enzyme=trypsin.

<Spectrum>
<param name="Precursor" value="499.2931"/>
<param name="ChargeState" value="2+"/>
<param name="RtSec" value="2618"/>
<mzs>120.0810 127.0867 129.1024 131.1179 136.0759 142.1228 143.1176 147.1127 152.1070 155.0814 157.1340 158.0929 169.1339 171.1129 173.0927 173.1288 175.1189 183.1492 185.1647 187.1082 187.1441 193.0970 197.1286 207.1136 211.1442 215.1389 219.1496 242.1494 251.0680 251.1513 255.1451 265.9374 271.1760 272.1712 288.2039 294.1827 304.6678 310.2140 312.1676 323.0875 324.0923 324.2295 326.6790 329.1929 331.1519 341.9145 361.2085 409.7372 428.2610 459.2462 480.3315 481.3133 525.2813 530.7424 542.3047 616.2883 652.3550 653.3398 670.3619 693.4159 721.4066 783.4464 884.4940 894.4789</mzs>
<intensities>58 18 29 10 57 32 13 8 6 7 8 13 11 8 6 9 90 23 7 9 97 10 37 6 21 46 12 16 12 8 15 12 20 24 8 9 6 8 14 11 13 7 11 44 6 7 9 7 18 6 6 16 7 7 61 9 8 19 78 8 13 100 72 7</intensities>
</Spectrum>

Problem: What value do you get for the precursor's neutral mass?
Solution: 996.572 Da, calculated as (m/z − 1.00728) × 2.

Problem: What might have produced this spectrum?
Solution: ITLQNVGPR 0.99

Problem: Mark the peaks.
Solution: 127.0867 is GP-CO internal | 155.0814 is GP internal | 158.0929 is y(1)-NH3 | 175.1189 is y(1) | 187.1441 is a(2) | 197.1286 is b(2)-H2O | 215.1389 is b(2) | 242.1494 is LQ internal | 255.1451 is y(2)-NH3 | 272.1712 is y(2) | 310.2140 is b(3)-H2O | 312.1676 is y(3)-NH3 | 329.1929 is y(3) | 428.2610 is y(4) | 525.2813 is y(5)-NH3 | 542.3047 is y(5) | 653.3398 is y(6)-NH3 | 670.3619 is y(6) | 783.4464 is y(7) | 884.4940 is y(8)

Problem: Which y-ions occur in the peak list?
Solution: y1, y2, y3, y4, y5, y6, y7 and y8.